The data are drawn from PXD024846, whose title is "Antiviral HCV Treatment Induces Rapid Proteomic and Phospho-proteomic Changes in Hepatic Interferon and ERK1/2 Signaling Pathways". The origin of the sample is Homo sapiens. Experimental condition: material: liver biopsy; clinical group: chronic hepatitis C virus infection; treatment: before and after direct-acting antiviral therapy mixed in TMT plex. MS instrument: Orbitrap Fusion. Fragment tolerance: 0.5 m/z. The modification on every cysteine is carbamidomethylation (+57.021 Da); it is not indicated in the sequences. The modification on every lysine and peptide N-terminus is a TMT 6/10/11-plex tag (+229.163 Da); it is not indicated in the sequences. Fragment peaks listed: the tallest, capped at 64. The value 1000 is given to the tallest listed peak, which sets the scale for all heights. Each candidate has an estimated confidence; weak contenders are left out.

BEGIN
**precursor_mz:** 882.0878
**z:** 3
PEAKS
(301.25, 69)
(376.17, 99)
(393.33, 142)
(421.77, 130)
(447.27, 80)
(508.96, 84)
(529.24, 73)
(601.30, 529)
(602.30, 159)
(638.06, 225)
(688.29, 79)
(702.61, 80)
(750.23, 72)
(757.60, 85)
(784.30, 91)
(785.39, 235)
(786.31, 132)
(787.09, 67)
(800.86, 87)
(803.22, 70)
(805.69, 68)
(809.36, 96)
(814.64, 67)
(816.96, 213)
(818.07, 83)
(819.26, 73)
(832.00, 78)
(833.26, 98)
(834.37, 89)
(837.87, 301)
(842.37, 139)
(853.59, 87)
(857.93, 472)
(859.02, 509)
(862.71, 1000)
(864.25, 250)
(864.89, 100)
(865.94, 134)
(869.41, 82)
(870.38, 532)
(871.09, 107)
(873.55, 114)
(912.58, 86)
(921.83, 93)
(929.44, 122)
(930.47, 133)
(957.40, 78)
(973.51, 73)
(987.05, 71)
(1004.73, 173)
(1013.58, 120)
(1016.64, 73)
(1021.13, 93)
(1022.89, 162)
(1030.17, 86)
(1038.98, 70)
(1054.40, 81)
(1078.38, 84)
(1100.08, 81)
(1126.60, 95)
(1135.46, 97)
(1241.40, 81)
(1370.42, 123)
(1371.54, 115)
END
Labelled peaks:
376.17 → y1
447.27 → y2
601.30 → y4
301.25 → y4²⁺
688.29 → y5
785.39 → y6
393.33 → y6²⁺
842.37 → y7
421.77 → y7²⁺
929.44 → y8
1016.64 → y9
508.96 → y9²⁺
638.06 → y12²⁺
702.61 → y13²⁺
816.96 → y15²⁺
529.24 → b3
1241.40 → b9
1370.42 → b10
814.64 → b13²⁺
930.47 → b16²⁺
1022.89 → b18²⁺
1135.46 → b21²⁺
805.69 → b13-H2O²⁺
809.36 → b14-H3PO4²⁺
973.51 → b18-H3PO4²⁺
1013.58 → b18-H2O²⁺
869.41 → a6
602.30 → y4 iso1
786.31 → y6 iso1
1371.54 → b10 iso1
Peptide: LSVSS[+79.9663]NDTQESGNSSGPSPGAK, long shot; else LSVS[+79.9663]SNDTQESGNSSGPSPGAK, long shot; else LSVSSNDT[+79.9663]QESGNSSGPSPGAK, long shot; else LS[+79.9663]VSSNDTQESGNSSGPSPGAK, long shot
The fragments leave the site open.
Protein: Brefeldin A-inhibited guanine nucleotide-exchange protein 1 (ARFGEF1, Q9Y6D6)
Neutral mass: 2643.242 Da